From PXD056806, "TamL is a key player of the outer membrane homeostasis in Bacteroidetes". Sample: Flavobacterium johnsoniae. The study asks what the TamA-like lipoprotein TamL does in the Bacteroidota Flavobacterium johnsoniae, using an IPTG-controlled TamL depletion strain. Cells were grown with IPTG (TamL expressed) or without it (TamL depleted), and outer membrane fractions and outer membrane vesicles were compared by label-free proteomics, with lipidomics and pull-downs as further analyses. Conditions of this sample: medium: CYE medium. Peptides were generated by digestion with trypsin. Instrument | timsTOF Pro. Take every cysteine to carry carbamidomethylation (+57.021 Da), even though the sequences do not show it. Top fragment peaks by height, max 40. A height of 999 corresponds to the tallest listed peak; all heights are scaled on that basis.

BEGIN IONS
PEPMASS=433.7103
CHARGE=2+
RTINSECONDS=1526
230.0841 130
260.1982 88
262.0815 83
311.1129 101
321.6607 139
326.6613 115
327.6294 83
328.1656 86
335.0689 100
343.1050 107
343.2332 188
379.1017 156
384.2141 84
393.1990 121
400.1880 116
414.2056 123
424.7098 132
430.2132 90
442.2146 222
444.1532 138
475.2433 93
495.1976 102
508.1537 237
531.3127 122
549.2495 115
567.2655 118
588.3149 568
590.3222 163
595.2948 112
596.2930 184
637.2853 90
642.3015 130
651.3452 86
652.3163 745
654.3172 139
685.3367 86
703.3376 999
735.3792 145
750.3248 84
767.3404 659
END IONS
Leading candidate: VDGGMM(+15.99)LK
P(correct): 55%
Not ruled out: VDGGM(+15.99)MLK, 45%
From protein: Large ribosomal subunit protein uL22 (rplV, A5FMZ5) | Residues: 96-103 | Species: Flavobacterium johnsoniae | Neutral mass: 865.406 Da
Fragment assignments, assuming the first:
260.1982 y2
326.6613 y6^2
343.2332 y3-64
588.3149 y6-64
595.2948 y5
652.3163 y6
767.3404 y7